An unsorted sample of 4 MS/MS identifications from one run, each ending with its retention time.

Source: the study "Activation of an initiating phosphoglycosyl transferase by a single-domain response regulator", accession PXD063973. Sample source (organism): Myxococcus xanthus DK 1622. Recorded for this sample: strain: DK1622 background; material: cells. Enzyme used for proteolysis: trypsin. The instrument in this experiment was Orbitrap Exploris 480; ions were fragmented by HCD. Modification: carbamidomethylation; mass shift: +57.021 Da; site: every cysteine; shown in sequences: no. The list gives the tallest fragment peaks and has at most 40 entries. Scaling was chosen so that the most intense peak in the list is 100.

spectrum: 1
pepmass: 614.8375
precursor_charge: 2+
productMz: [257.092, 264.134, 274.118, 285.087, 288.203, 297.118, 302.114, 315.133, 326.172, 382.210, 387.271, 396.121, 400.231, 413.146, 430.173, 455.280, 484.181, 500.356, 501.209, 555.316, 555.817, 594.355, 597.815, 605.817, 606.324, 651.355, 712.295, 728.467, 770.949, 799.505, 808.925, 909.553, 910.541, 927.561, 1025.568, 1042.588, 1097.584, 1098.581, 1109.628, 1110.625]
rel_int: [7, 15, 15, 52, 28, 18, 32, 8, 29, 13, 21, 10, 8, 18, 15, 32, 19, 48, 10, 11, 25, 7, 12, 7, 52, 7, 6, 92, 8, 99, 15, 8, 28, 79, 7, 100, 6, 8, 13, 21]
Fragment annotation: 1042.588: y9, 799.505: y7, 728.467: y6, 927.561: y8, 606.324: p-NH3²⁺, 500.356: y4, 302.114: b2, 455.280: y8-H2O²⁺, 910.541: y8-NH3, 288.203: y2, 387.271: y3, 484.181: b4-NH3, 413.146: b3-NH3, 430.173: b3, 274.118: a2, 501.209: b4, 315.133: int DQA, 909.553: y8-H2O, 1025.568: y9-NH3, 712.295: b6-NH3
Best match: WDQALDLVLR
Confidence: 99%
Other possibilities: none close
RT: 33.1 min

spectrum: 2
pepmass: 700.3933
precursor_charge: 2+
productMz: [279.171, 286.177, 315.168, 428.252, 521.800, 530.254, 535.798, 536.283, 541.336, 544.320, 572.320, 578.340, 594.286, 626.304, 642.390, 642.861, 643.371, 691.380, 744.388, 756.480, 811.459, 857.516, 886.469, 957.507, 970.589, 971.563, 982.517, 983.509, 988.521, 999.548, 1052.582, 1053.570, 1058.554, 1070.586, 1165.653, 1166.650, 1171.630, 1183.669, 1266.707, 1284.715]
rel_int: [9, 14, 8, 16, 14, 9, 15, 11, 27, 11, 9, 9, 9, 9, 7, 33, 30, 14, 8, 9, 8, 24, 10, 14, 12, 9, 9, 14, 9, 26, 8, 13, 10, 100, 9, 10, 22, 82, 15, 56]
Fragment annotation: 1070.586: b11, 1183.669: b12, 1284.715: b13, 642.861: b13²⁺, 541.336: b5, 999.548: b10, 428.252: b4, 1266.707: b13-H2O, 535.798: b11²⁺, 691.380: p-H2O²⁺, 286.177: int AIT, 1053.570: b11-NH3, 886.469: b9, 1166.650: b12-NH3, 982.517: b10-NH3, 1165.653: b12-H2O, 1052.582: b11-H2O, 315.168: b3
Best match: GKELLSNSGLAITP
Confidence: 99%
Other possibilities: none close
RT: 27.2 min

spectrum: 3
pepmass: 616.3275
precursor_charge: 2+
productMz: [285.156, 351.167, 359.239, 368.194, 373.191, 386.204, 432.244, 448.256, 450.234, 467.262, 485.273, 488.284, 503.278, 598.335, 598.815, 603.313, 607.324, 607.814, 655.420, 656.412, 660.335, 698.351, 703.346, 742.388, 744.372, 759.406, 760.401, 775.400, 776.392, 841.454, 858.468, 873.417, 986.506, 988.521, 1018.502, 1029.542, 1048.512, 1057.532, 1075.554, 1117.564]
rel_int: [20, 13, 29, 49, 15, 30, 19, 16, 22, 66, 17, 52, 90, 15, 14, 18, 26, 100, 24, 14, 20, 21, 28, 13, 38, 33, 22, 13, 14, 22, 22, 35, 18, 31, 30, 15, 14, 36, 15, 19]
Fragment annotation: 607.814: p-NH3²⁺, 503.278: y8²⁺, 488.284: y4, 744.372: b6, 1057.532: b9, 873.417: b7, 759.406: y6, 988.521: y8-NH3, 359.239: y3, 607.324: p-H2O²⁺, 841.454: y7-NH3, 858.468: y7, 1117.564: y9-NH3, 603.313: y5, 986.506: b8, 1029.542: a9, 742.388: y6-NH3
Best match: PEFVRDEIAR
Confidence: 99%
Other possibilities: none close
RT: 26.2 min

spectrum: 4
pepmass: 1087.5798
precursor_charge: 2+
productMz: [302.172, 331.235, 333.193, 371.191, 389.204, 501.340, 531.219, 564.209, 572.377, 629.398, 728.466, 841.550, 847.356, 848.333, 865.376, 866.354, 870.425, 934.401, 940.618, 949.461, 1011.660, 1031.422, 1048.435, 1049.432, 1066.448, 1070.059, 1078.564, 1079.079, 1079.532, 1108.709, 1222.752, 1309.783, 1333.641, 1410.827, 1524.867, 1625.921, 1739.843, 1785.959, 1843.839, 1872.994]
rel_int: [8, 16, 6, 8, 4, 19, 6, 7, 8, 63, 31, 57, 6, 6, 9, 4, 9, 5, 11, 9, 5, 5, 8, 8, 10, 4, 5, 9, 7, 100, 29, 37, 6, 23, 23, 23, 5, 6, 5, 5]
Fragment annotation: 1108.709: y12, 629.398: y7, 841.550: y9, 1309.783: y14, 728.466: y8, 1222.752: y13, 1410.827: y15, 1524.867: y16, 1625.921: y17, 501.340: y5, 331.235: y3, 940.618: y10, 1066.448: b10, 865.376: b8, 371.191: b4-H2O, 302.172: b3, 1049.432: b10-H2O 13C, 572.377: y6, 1048.435: b10-H2O, 847.356: b8-H2O, 1785.959: y18, 531.219: b5-H2O, 934.401: b9-H2O, 1078.564: p-H2O²⁺, 1011.660: y11, 1872.994: y19, 389.204: b4
Best match: SITSCTNTSNPAVLVGAGILAK
Confidence: 99%
Other possibilities: none close
RT: 32.1 min